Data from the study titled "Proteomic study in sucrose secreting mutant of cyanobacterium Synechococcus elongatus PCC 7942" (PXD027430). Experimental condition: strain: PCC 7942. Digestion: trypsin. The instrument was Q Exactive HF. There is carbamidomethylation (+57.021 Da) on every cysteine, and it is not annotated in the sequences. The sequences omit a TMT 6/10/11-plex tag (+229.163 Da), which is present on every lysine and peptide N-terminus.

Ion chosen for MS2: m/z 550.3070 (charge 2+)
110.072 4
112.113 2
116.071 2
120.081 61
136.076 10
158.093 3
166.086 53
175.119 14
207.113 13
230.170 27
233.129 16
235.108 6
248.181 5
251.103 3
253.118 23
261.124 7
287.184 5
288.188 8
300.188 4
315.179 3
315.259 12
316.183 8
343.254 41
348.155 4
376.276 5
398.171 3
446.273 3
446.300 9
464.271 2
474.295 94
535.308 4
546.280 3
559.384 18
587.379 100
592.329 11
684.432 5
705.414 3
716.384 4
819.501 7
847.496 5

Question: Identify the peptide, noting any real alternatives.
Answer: LMLPYSF
Match probability: 99%

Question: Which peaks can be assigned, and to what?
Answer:
ion	m/z
y1	166.086
y2	253.118
b1	343.254
b2	474.295
b3	587.379
b4	684.432
b5	847.496
y2-H2O	235.108
y3-H2O	398.171
a1	315.259
a2	446.300
a3	559.384
a5	819.501
int PY-CO	233.129
int YS	251.103
int PY	261.124
int PYS	348.155
Imm-F	120.081
Imm-Y	136.076
cleaved tag	230.170

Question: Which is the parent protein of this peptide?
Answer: Large ribosomal subunit protein bL35 (rpmI, Q31NR1), residues 60 to 66.